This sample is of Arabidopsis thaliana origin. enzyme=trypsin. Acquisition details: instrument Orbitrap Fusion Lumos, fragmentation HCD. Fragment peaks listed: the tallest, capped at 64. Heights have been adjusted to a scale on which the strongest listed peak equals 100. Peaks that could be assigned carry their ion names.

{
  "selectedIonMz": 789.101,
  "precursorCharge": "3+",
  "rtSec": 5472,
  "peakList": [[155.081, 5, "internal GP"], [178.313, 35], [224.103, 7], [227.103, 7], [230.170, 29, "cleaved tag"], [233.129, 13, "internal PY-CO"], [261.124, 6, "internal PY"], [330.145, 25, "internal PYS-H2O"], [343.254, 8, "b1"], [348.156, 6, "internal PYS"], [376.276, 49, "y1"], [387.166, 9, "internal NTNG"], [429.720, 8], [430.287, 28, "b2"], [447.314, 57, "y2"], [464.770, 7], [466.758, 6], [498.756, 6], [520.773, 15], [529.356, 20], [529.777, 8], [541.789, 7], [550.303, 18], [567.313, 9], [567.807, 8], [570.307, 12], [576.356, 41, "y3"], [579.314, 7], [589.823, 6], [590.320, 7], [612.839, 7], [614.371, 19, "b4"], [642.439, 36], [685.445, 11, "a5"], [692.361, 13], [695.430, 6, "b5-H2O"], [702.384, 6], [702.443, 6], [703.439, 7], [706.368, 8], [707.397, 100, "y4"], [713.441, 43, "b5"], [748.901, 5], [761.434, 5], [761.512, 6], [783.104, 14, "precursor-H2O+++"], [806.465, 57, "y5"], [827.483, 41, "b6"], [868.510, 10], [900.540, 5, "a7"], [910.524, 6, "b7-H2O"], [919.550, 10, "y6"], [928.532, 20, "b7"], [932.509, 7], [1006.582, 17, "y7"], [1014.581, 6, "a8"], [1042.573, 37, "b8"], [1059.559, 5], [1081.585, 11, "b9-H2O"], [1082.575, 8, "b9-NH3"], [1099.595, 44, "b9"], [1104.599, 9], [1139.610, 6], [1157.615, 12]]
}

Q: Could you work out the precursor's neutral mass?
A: 2364.281 Da, calculated as (m/z − 1.00728) × 3.

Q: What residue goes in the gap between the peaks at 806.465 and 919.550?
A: The step is 113.085; leucine or isoleucine (L/I) has residue mass 113.084 and matches it.

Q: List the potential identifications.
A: (tmt)-LSPSVNTNGPYSLVMEAK(tmt)
Confidence: 99%
Could also be: n/a

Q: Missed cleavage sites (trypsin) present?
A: No missed cleavages.

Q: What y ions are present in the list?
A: y1, y2, y3, y4, y5, y6 and y7.